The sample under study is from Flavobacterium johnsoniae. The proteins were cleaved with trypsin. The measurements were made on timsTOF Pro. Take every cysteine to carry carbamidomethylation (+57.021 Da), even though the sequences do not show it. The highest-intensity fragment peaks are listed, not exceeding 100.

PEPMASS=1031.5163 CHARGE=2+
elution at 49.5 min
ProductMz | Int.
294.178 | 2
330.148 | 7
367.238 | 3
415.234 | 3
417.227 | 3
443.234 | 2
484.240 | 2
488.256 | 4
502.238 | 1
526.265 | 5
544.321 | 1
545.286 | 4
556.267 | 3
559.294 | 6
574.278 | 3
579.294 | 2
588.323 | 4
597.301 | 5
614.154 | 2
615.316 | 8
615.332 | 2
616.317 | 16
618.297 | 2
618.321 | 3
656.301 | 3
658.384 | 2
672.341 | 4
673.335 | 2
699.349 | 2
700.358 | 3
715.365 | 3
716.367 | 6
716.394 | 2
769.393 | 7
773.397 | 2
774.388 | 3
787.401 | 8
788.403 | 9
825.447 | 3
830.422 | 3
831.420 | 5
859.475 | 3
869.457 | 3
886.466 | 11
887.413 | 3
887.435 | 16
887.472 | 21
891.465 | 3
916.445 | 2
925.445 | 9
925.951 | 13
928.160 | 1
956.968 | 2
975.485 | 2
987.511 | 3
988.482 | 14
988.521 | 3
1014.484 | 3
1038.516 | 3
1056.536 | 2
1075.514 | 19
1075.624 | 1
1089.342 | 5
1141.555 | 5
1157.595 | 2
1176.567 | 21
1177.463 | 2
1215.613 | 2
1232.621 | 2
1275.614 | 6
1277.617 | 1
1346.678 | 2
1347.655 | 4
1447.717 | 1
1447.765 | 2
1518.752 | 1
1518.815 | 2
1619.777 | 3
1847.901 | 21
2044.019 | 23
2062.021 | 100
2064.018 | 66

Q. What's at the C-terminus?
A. R, that is, arginine.

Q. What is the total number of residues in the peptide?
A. The peptide is 21 residues long.

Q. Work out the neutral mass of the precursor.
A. The value is 2061.018 Da, the product of (m/z − 1.00728) and 2.

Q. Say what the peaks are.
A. 2062.021 (precursor), 1176.567 (y12), 1847.901 (y19), 1075.514 (y11), 616.317 (y6), 887.435 (y9), 988.482 (y10), 886.466 (b9), 615.316 (b6), 787.401 (b8), 769.393 (b8-H2O), 330.148 (int. TPM), 559.294 (y5), 1275.614 (y13), 716.367 (b7), 526.265 (b5-H2O), 597.301 (b6-H2O), 488.256 (y4), 1347.655 (b14), 715.365 (y15-H2O++), 1619.777 (y17), 830.422 (y8), 987.511 (b10), 417.227 (y3), 1056.536 (b11-H2O), 294.178 (b3-H2O), 443.234 (b4), 1157.595 (b12-H2O), 1232.621 (b13), 1346.678 (y14), 1447.717 (y15), 1518.752 (y16)

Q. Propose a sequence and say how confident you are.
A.
1. ITPMTATAVTSTGDVGAAQNR	0.99

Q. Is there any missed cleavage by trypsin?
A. The peptide contains none.

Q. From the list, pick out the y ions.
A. y3, y4, y5, y6, y8, y9, y10, y11, y12, y13, y14, y15, y16, y17 and y19.

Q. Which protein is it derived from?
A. Lipopolysaccharide-assembly (SAMN05444388_10149, A0A1M6RY98), residues 89 to 109.